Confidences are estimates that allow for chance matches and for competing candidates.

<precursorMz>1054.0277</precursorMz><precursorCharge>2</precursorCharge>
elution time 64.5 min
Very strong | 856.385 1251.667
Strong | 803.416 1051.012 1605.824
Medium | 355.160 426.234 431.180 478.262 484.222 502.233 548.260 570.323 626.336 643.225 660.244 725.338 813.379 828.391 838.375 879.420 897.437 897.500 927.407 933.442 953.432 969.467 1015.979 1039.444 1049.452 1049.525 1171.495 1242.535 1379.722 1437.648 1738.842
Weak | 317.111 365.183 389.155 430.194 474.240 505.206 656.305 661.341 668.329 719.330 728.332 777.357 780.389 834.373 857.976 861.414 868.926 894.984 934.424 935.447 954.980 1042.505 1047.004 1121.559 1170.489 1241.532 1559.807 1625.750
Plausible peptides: {"EALGMPEGAPPPWLINMQR": "probable"}
Formula: C94H147N25O26S2
Theoretical neutral mass: 2106.0391 Da
Cleavages seen: 8 of 18
Annotated peaks:
ion	m/z
int(PEGA)	355.160
a_5	474.240
b_5-H2O	484.222
b_5	502.233
y_4	548.260
y_10(2+)	626.336
y_5	661.341
b_7	728.332
y_14(2+)	803.416
a_9	828.391
b_9-H2O	838.375
b_9	856.385
y_15(2+)	868.926
y_16(2+)	897.437
b_10-H2O	935.447
b_10	953.432
y_10	1251.667
y_12	1379.722
b_15	1559.807
y_14	1605.824

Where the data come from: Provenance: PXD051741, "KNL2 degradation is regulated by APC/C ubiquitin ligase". Organism: Arabidopsis thaliana. Experimental condition: extract: IgG bead affinity purification, in-gel tryptic digest. Cleavage enzyme: trypsin. Instrument for these spectra: maXis.